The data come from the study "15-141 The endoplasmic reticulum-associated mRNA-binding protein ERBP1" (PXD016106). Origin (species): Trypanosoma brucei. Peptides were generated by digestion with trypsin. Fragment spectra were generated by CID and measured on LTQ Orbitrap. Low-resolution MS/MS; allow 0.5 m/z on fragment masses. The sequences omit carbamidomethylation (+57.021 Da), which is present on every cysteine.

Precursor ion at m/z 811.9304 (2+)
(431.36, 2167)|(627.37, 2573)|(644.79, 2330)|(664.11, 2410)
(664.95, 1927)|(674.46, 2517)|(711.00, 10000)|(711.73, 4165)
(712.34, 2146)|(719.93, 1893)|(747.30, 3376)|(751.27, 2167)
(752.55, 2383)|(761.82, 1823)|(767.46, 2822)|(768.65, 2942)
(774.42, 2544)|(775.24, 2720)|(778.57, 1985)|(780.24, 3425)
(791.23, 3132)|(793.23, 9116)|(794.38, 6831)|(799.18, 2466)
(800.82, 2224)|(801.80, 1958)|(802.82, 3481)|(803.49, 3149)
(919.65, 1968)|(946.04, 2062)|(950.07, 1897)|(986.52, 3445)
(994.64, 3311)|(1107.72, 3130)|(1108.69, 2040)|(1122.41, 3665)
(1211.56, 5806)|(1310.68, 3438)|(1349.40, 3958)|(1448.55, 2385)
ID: ALQVM(ox)DTSFLNIVR
ID confidence: 0.99
Explained intensity: 24% | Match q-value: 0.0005 | Neutral mass: 1621.846 Da | Order not fixed by the main ion series: A1-L2, M5-T7, S8-L10, N11-I12
Peaks accounted for:
ion	m/z
y12++	719.93
y13-H2O++	767.46
b7	775.24
parent-H2O++	802.82
b10	1122.41
y10	1211.56
y11	1310.68
b12	1349.40
b13	1448.55